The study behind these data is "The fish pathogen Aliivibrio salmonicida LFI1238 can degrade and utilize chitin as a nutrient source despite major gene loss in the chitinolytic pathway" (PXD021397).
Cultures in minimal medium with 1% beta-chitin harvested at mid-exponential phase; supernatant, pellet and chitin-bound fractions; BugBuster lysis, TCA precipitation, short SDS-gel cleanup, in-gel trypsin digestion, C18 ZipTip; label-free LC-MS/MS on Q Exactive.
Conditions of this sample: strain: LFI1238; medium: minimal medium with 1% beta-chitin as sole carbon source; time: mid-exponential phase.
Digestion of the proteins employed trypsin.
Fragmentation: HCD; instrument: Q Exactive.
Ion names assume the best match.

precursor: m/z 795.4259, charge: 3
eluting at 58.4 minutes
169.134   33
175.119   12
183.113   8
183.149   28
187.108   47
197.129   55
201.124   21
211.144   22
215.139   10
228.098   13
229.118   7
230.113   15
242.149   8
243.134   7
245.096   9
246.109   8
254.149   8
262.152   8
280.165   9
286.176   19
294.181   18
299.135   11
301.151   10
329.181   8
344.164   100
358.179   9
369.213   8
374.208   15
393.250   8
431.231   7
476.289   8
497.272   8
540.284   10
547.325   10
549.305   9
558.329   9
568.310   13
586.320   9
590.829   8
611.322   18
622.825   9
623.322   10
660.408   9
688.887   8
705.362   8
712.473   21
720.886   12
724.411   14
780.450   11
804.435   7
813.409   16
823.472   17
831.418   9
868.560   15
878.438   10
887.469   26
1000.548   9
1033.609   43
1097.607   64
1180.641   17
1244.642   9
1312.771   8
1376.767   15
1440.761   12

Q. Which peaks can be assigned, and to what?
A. 294.181 [y2 +FK], 393.250 [y3 +V], 197.129 [y3++], 540.284 [y4 +M(ox)], 611.322 [y5 +A], 724.411 [y6 +I], 887.469 [y7 +Y], 1000.548 [y8 +L], 1097.607 [y9 +P], 549.305 [y9++], 1244.642 [y10 +M(ox)], 622.825 [y10++], 1440.761 [y12 +PV], 720.886 [y12++], 187.108 [b2 +SV], 286.176 [b3 +V], 586.320 [b6 +TQA], 831.418 [b9 +SSA], 476.289 [y4-CH4SO], 547.325 [y5-CH4SO], 660.408 [y6-CH4SO], 823.472 [y7-CH4SO], 1033.609 [y9-CH4SO], 1180.641 [y10-CH4SO], 590.829 [y10-CH4SO++], 1376.767 [y12-CH4SO], 688.887 [y12-CH4SO++], 804.435 [y14-NH3++], 369.213 [b4-H2O], 497.272 [b5-H2O], 568.310 [b6-H2O], 813.409 [b9-H2O], 228.098 [internal-ASS-H2O], 246.109 [internal-ASS], 301.151 [internal-TQA], 329.181 [internal-VTQ], 344.164 [internal-PVM(ox)], 358.179 [internal-M(ox)PL], 374.208 [internal-PLY], 431.231 [internal-IAM(ox)V], 558.329 [internal-PLYIA], 705.362 [internal-PLYIAM(ox)], 623.322 [y10++ M+1]

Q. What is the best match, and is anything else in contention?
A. SVVTQASSAIPVM(ox)PLYIAM(ox)VFK
Estimated confidence: 99%
Alternatives: none